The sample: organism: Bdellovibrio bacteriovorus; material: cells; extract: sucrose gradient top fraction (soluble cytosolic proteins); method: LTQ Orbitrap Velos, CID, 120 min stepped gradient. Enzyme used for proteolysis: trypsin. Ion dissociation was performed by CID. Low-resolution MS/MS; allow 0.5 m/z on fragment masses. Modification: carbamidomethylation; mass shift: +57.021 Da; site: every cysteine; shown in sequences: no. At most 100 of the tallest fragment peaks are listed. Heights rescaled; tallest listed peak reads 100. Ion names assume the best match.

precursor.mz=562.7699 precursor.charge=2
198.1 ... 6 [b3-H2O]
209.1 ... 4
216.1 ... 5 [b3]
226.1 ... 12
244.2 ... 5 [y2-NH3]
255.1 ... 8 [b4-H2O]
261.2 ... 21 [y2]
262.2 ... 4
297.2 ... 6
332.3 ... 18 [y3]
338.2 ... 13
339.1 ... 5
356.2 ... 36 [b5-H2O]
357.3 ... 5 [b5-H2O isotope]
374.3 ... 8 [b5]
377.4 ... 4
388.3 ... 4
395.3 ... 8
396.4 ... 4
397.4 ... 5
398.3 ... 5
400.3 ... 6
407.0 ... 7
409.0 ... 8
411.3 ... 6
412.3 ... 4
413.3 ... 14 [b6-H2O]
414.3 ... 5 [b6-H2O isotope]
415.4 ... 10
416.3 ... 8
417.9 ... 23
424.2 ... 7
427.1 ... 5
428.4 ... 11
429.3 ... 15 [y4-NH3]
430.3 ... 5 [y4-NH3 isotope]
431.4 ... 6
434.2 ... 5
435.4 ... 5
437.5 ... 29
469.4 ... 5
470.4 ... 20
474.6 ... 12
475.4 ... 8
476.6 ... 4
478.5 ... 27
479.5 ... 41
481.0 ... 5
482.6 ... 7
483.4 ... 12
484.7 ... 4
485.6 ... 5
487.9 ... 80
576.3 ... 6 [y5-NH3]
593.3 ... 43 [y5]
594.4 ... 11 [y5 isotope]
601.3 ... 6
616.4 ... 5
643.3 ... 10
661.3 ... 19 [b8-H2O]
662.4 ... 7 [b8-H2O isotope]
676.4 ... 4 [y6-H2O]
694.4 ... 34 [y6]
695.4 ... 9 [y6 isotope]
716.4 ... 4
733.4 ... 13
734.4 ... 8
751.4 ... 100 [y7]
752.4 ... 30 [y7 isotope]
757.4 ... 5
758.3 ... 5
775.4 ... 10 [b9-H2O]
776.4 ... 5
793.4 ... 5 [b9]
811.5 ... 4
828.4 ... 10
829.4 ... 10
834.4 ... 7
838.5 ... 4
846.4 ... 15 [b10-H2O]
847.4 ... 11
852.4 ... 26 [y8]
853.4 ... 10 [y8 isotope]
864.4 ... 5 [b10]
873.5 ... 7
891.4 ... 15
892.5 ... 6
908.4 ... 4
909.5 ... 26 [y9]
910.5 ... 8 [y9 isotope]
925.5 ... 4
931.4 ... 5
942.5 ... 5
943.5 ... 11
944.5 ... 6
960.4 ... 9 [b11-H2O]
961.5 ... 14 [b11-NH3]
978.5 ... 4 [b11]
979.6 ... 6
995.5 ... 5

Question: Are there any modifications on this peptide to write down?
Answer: None to report.

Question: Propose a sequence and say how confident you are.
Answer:
- GGTGTGTFNANK: 0.99

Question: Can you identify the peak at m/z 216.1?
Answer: The peak at m/z 216.1 belongs to b3, i.e. the first 3 residues (GGT), charge 1+.

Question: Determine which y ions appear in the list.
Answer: y2, y3, y5, y6, y7, y8 and y9.

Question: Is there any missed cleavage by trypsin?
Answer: None.